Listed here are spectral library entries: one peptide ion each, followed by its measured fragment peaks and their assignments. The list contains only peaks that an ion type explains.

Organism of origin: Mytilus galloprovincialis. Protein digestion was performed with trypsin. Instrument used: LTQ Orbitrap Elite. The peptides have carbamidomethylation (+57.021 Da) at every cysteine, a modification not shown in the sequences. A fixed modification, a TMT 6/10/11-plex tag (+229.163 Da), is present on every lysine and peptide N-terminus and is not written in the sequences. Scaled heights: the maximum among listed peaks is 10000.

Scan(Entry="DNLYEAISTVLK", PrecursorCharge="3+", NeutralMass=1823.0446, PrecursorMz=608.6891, MZ=[864.428, 572.325, 489.359, 376.275, 136.076, 735.390, 935.463, 459.240, 544.330, 230.170], relInt=[10000, 9893, 7856, 7612, 5630, 5552, 5435, 3062, 3000, 2878], assignment=["b_5+", "b_3+", "y_2+", "y_1+", "immonium Y", "b_4+", "b_6+", "b_2+", "a_3+", "intact tag"])
Posterior probability: 0.99